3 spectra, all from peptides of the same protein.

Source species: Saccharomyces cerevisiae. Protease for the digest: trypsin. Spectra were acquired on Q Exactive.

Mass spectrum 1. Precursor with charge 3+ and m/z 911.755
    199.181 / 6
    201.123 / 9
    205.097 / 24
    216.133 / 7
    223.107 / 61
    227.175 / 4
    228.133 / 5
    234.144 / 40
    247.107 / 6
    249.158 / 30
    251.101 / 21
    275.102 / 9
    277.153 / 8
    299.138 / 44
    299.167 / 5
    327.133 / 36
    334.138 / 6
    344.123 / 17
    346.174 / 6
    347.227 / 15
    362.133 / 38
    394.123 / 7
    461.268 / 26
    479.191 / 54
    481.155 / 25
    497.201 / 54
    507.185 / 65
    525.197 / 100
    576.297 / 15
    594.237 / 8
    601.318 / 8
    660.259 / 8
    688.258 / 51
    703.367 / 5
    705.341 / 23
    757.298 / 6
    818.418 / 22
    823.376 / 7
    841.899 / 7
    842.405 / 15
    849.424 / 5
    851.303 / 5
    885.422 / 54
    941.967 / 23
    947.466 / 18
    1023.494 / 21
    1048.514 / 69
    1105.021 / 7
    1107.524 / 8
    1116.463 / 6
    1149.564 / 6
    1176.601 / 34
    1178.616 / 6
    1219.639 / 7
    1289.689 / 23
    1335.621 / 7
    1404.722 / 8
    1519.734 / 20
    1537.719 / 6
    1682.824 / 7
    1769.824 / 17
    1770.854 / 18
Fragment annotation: 234.144 y2 +SK, 347.227 y3 +L, 461.268 y4 +N, 576.297 y5 +D, 705.341 y6 +E, 818.418 y7 +L, 947.466 y8 +E, 1048.514 y9 +T, 1176.601 y10 +K, 1289.689 y11 +L, 1404.722 y12 +D, 1519.734 y13 +D, 1682.824 y14 +Y, 841.899 y14++, 1769.824 y15 +S, 885.422 y15++, 941.967 y16++ +I, 1023.494 y17++ +Y, 1105.021 y18++ +Y, 275.102 b2 +[Gln->pyro-Glu]-QY, 362.133 b3 +S, 525.197 b4 +Y, 688.258 b5 +Y, 216.133 y2-H2O, 344.123 b3-H2O, 507.185 b4-H2O, 247.107 a2, 334.138 a3, 497.201 a4, 660.259 a5, 201.123 internal IS, 223.107 internal YS-CO, 228.133 internal NL, 249.158 internal YI-CO, 251.101 internal YS, 277.153 internal YI, 299.138 internal YY-CO, 327.133 internal YY, 394.123 internal YDD, 481.155 internal SYDD
Match: [Gln->pyro-Glu]-QYSYYYISYDDLKTELEDNLSK - 99%

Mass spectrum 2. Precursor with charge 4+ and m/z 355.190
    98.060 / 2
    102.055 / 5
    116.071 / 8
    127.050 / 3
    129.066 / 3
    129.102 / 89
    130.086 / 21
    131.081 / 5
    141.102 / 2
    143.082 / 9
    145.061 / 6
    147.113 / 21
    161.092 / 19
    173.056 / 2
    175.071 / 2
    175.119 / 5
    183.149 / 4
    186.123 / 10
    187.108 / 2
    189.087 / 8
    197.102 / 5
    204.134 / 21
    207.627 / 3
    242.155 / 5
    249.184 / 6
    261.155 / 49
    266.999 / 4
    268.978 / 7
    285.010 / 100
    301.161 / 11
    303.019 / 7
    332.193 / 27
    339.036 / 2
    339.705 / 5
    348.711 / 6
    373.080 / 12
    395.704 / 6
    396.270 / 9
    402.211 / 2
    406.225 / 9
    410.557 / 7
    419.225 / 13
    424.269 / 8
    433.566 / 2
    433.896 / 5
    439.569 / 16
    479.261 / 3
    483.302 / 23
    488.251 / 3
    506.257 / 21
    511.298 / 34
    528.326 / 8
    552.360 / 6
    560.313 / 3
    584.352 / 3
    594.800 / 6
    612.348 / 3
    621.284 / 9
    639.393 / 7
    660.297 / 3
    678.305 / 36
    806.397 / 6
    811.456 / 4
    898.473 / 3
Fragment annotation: 147.113 y1 +K, 204.134 y2 +G, 261.155 y3 +G, 131.081 y3++, 332.193 y4 +A, 419.225 y5 +S, 506.257 y6 +S, 621.284 y7 +D, 678.305 y8 +G, 806.397 y9 +K, 410.557 y13+++, 439.569 y14+++ +S, 189.087 b2 +TS, 402.211 b4 +GR, 612.348 b6 +PI, 129.102 y1-H2O, 130.086 y1-NH3, 186.123 y2-H2O, 187.108 y2-NH3, 488.251 y6-H2O, 660.297 y8-H2O, 161.092 a2, 584.352 a6, 301.161 internal SGR, 424.269 internal GRPI
Match: TSGRPIKGDSSAGGK - 99%

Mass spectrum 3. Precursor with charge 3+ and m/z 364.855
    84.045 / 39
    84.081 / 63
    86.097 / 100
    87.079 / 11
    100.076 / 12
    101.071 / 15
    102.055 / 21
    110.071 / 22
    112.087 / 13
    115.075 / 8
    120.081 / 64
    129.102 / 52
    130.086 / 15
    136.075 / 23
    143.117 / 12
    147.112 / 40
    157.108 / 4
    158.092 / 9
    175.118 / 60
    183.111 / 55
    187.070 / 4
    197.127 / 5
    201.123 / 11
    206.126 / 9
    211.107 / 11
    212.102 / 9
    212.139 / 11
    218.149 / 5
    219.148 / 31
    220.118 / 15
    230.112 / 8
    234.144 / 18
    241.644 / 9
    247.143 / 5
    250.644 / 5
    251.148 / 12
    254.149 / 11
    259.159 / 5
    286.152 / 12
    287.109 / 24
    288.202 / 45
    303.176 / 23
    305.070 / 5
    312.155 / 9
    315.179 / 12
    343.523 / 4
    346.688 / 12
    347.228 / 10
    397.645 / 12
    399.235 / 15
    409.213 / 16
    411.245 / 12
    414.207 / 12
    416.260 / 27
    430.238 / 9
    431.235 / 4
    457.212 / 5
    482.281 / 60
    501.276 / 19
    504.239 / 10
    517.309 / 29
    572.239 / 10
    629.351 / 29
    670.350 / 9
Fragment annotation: 147.112 y1 +K, 234.144 y2 +S, 347.228 y3 +L, 670.350 y6 +GEH, 409.213 y7++ +F, 129.102 y1-H2O, 130.086 y1-NH3, 212.139 b2-CH4SO, 343.523 precursor-CH4SO+++, 84.045 imm. E-H2O, 84.081 imm. K-NH3, 86.097 imm. L/I, 102.055 imm. E, 110.071 imm. H, 120.081 imm. F
Match: M[Oxidation]KFGEHLSK - 99%

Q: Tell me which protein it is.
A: Vacuolar transporter chaperone complex subunit 4 (VTC4, P47075).

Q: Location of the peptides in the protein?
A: MKFGEHLSK (1-9), QYSYYYISYDDLKTELEDNLSK (14-35), TSGRPIKGDSSAGGK (176-190).

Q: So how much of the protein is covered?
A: In residues: 46 of 721, or 6%.